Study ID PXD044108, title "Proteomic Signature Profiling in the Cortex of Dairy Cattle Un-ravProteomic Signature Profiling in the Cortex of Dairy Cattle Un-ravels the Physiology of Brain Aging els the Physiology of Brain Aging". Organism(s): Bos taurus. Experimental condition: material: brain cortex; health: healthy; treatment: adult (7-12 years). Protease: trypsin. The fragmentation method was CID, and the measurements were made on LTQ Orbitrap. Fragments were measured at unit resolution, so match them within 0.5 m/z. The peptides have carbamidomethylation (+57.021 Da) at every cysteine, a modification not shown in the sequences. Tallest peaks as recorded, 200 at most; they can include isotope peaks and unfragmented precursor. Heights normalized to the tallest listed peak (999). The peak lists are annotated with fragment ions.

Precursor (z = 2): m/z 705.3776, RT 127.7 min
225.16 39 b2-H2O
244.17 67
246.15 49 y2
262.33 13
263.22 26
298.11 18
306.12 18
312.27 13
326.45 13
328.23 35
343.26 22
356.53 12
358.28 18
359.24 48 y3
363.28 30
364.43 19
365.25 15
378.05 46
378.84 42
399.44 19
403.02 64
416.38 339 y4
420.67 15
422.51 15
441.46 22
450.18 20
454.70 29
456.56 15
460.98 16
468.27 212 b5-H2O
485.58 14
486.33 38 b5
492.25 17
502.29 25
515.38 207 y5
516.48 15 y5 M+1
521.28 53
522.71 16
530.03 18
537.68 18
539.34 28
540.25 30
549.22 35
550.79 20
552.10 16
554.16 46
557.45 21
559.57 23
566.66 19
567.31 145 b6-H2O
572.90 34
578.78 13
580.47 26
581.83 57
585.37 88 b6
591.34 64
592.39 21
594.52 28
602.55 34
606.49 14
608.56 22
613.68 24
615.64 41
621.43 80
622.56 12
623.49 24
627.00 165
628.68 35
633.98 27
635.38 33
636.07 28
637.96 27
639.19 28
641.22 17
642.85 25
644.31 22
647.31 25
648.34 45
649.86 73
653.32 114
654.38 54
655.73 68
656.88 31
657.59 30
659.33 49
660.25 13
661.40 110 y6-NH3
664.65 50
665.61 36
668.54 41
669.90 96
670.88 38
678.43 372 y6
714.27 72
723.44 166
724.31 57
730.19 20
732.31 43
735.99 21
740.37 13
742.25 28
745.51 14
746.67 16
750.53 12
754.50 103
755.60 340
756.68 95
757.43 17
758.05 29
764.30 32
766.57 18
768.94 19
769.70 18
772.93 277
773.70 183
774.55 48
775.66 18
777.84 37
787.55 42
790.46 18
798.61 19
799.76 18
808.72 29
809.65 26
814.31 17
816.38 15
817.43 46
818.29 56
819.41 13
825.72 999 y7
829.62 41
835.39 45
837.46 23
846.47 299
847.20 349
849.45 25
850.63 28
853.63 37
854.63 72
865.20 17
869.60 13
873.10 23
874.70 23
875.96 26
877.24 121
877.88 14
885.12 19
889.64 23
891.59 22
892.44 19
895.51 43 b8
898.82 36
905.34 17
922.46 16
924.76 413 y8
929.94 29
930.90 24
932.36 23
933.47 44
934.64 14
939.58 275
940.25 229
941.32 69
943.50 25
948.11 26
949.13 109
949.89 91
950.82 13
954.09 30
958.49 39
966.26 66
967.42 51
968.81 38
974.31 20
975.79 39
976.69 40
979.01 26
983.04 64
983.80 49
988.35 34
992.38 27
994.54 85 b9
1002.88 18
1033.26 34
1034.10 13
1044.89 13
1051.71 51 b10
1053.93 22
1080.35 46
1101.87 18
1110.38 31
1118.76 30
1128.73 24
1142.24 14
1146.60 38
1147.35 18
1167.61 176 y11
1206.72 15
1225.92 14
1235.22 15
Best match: ELGGEVFYVGLAR (confidence 99%)
Mods: none | Chemical formula: C65H100N16O19 | Matched intensity: 30% | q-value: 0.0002 | Protein: Neurocan core protein (NCAN, F1N2Y8) | Location: 260-272 | Species: Bos taurus | Neutral mass: 1408.741 Da | Stretches of unproven order: E1-L2, G3-E5, A12-R13